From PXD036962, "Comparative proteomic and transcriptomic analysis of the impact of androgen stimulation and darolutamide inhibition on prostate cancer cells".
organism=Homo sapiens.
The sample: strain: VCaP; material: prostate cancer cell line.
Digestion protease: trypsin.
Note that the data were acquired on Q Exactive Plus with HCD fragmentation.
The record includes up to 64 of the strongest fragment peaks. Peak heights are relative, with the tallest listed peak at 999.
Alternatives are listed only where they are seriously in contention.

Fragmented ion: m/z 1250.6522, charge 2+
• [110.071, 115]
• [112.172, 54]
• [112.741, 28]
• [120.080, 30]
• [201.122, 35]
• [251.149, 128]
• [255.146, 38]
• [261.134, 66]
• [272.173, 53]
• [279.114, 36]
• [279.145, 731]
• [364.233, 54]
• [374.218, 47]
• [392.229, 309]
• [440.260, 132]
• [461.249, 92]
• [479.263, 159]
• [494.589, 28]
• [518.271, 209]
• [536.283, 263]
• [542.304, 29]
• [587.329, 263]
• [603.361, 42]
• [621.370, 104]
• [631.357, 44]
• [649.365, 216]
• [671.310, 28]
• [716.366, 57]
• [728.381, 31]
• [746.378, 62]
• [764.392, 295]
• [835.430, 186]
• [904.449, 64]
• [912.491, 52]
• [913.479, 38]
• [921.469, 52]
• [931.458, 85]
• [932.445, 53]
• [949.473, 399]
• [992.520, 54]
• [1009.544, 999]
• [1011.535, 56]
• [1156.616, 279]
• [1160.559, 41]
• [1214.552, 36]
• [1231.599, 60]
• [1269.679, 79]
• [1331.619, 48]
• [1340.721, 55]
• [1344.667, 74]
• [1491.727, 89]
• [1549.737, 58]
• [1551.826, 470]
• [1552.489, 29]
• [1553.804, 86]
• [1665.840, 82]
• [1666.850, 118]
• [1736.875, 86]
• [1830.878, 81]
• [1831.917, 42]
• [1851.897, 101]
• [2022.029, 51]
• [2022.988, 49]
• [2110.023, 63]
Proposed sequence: [+27.9949]-LHLSGIDANPNALFPPVEFPAPR - good
Mass error: -0.5 ppm | Intensity explained: 82% | Bonds covered: 17 of 22 | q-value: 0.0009 | Protein's organism: Homo sapiens | Measured neutral mass: 2499.290 Da | Order not shown by the fragments: L1-H2, P10-N11, P16-V17, P20-A21, P22-R23
Fragment annotation:
1009.544 → y9
279.145 → b2
1551.826 → y14
949.473 → b9
392.229 → b3
764.392 → b7
1156.616 → y10
587.329 → y5
536.283 → b5
649.365 → b6
518.271 → b5-H2O
835.430 → b8
479.263 → b4
440.260 → y4
251.149 → a2
110.071 → immonium H
621.370 → a6
461.249 → b4-H2O
931.458 → b9-H2O
1269.679 → y11
1344.667 → b13
261.134 → b2-H2O
746.378 → b14++
1231.599 → b12
716.366 → y6
1011.535 → y19++
1340.721 → y12
364.233 → a3
992.520 → y9-NH3
932.445 → b9-NH3
272.173 → y2
912.491 → y8
2022.029 → y19
374.218 → b3-H2O
631.357 → b6-H2O
1160.559 → b11
255.146 → y2-NH3
201.122 → internal LS
120.080 → immonium F